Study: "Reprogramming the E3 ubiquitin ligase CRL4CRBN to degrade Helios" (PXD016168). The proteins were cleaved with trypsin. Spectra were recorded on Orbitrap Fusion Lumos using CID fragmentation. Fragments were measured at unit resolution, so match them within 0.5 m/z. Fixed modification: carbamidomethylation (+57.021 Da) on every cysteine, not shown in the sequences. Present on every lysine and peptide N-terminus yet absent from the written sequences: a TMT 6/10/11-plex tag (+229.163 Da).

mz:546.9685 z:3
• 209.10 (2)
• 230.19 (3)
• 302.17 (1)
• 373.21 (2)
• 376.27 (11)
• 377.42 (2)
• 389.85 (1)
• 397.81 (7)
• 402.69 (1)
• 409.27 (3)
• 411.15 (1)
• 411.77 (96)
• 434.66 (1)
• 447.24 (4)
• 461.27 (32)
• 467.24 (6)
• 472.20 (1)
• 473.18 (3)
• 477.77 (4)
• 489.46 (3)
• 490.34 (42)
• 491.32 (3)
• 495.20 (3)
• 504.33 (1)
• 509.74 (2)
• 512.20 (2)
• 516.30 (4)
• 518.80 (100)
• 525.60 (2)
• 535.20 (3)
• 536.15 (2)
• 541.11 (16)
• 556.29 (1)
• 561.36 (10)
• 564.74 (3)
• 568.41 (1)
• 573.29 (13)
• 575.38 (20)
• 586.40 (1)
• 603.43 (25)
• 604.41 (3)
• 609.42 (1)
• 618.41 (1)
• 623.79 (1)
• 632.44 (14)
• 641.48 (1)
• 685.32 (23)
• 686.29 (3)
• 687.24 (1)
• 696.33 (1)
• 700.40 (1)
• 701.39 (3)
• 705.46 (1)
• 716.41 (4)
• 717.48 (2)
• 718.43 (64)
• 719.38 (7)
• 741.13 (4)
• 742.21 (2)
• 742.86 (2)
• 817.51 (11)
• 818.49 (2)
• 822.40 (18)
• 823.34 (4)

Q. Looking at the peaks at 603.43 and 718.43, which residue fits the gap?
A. Observed difference: 115.00. Matching residue: aspartate (D). Residue mass: 115.03.

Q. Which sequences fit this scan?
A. YYEHVDINK
How sure: very strong, 99%

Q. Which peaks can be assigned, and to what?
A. {"y1+": 376.27, "y1+ 13C": 377.42, "y5++": 409.27, "b4++": 411.77, "b5++": 461.27, "y6++": 477.77, "y2+": 490.34, "y2+ 13C": 491.32, "b6++": 518.80, "prec-H2O+++": 541.11, "b7++": 575.38, "y3+": 603.43, "y3+ 13C": 604.41, "b8++": 632.44, "b3+": 685.32, "b3+ 13C": 686.29, "y4-NH3+": 701.39, "y4+": 718.43, "y4+ 13C": 719.38, "y5+": 817.51, "y5+ 13C": 818.49, "b4+": 822.40, "b4+ 13C": 823.34}

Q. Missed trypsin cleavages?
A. None.

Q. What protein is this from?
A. AP-4 complex subunit sigma-1 (AP4S1, Q9Y587), residues 19 to 27.

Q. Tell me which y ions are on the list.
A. y1, y2, y3, y4, y5 and y6.